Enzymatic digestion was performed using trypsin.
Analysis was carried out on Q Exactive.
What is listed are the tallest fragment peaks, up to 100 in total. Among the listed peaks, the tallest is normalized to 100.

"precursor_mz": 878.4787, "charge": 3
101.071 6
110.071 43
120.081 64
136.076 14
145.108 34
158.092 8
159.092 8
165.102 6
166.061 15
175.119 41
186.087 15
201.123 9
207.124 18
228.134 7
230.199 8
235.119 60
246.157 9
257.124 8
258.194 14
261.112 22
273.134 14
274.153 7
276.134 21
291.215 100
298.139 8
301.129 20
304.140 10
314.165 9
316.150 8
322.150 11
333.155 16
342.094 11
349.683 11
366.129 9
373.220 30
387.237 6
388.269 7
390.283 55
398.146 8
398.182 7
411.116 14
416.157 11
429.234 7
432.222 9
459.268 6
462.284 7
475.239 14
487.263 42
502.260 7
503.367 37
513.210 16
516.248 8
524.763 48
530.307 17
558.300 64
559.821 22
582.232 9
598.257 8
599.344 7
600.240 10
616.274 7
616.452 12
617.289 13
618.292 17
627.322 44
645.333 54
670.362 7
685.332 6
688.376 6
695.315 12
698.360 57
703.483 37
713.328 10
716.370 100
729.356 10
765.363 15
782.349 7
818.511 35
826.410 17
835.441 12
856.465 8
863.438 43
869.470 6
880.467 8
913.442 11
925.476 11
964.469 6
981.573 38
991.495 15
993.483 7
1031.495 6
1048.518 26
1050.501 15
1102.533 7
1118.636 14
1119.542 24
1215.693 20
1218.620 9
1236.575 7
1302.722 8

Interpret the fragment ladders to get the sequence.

For the precursor at m/z 878.4787 in charge state 3+, the neutral mass is 2632.414 Da.

The y series is read from the C-terminus and starts from water plus a proton (19.018):
y1 291.215: +272.197 = K(+144.10)
y2 390.283: +99.068 = V
y3 503.367: +113.084 = L/I
y4 616.452: +113.085 = L/I
y5 703.483: +87.031 = S
y6 818.511: +115.028 = D
y7 981.573: +163.062 = Y
y8 1118.636: +137.063 = H
y9 1215.693: +97.057 = P
y10 1302.722: +87.029 = S
Difference between MH+ and the last y ion: 1330.70 = an unread stretch

In the b series, reading runs from the N-terminus and begins at a proton (1.007):
b1 258.194: +257.187 = L/I with the terminal +144.10
b2 373.220: +115.026 = D
b3 487.263: +114.043 = N
b4 558.300: +71.037 = A
b5 645.333: +87.033 = S
b6 716.370: +71.037 = A
b7 863.438: +147.068 = F
b8 991.495: +128.057 = Q
b9 1048.518: +57.023 = G
b11 1218.620: +170.102 = a gap (could be A + V, or G + L/I, in either order)

The complement of y 1302.722 lies 113.09 from b 1218.620: L/I

These steps get as far as (+144.10)-LDNASAFQG[gap 170.102]LSPHYDSLLVK(+144.10), leaving the gaps open. Mass does not tell L from I, so L stands for either.

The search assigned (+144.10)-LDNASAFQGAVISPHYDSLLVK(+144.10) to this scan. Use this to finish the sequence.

Gap 170.102 -> AV (170.106)
Calculated mass 2632.410 Da; observed 2632.414 Da.

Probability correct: 99%
Assignments: 101.071 imm(Q) | 110.071 imm(H) | 120.081 imm(F) | 136.076 imm(Y) | 145.108 cleaved tag | 158.092 NA-28 internal | 186.087 NA internal | 201.123 IS internal | 207.124 PH-28 internal | 228.134 GAV internal | 230.199 a1 | 235.119 PH internal | 257.124 QGA internal | 258.194 b1 | 273.134 HY-28 internal | 276.134 FQ internal | 291.215 y1 | 298.139 DSL-18 internal | 301.129 HY internal | 304.140 SPH-18 internal | 316.150 DSL internal | 322.150 SPH internal | 333.155 FQG internal | 366.129 YDS internal | 373.220 b2 | 390.283 y2 | 398.182 PHY internal | 416.157 HYD internal | 429.234 DSLL internal | 459.268 a3 | 487.263 b3 | 503.367 y3 | 513.210 PHYD internal | 530.307 a4 | 558.300 b4 | 559.821 y8(2+) | 599.344 y9-18(2+) | 600.240 PHYDS internal | 616.452 y4 | 627.322 b5-18 | 645.333 b5 | 688.376 a6 | 698.360 b6-18 | 703.483 y5 | 713.328 PHYDSL internal | 716.370 b6 | 818.511 y6 | 835.441 a7 | 863.438 b7 | 981.573 y7 | 991.495 b8 | 1031.495 b9-17 | 1048.518 b9 | 1102.533 b10-17 | 1118.636 y8 | 1215.693 y9 | 1218.620 b11 | 1302.722 y10